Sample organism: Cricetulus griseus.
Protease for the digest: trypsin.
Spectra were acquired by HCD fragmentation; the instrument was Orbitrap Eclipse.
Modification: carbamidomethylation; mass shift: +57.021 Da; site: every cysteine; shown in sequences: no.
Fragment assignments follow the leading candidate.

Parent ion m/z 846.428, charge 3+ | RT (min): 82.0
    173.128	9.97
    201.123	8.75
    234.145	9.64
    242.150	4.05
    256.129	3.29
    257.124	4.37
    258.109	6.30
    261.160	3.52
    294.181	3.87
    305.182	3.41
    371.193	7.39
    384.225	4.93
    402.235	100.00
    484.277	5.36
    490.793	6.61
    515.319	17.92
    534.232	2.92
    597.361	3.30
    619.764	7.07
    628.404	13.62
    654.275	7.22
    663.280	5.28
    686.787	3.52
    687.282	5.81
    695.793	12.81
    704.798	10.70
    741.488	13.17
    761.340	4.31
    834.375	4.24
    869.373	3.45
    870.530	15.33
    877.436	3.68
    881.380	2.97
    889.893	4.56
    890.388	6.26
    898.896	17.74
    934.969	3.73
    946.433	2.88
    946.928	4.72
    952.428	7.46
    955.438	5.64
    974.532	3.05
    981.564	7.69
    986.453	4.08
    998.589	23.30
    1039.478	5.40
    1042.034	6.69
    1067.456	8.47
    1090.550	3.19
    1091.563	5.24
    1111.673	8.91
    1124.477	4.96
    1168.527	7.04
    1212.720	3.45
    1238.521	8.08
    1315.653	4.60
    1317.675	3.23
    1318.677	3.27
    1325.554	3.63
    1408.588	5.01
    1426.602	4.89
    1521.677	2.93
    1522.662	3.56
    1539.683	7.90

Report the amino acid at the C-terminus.
Lysine, symbol K.

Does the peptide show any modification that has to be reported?
No, none.

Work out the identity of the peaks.
234.145 [y(2) +SK], 305.182 [y(3) +A], 402.235 [y(4) +P], 515.319 [y(5) +I], 628.404 [y(6) +L], 741.488 [y(7) +L], 870.530 [y(8) +E], 998.589 [y(9) +Q], 1111.673 [y(10) +I], 1212.720 [y(11) +T], 952.428 [b(9)], 1067.456 [b(10) +D], 534.232 [b(10)(2+)], 1124.477 [b(11) +G], 1238.521 [b(12) +N], 619.764 [b(12)(2+)], 1325.554 [b(13) +S], 663.280 [b(13)(2+)], 1426.602 [b(14) +T], 1539.683 [b(15) +I], 834.375 [b(16)(2+) +Q], 898.896 [b(17)(2+) +E], 955.438 [b(18)(2+) +L], 384.225 [y(4)-H2O], 981.564 [y(9)-NH3], 490.793 [y(9)-H2O(2+)], 654.275 [b(13)-H2O(2+)], 1408.588 [b(14)-H2O], 704.798 [b(14)-H2O(2+)], 1521.677 [b(15)-H2O], 1522.662 [b(15)-NH3], 761.340 [b(15)-H2O(2+)], 889.893 [b(17)-H2O(2+)], 890.388 [b(17)-NH3(2+)], 946.433 [b(18)-H2O(2+)], 946.928 [b(18)-NH3(2+)], 242.150 [IQ internal], 256.129 [PAS internal], 258.109 [QE internal], 371.193 [IQE internal], 484.277 [IQEL internal]

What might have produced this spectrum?
NGPGFHNDIDGNSTIQELLIPASK, probability 0.99

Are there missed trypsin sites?
No site was missed.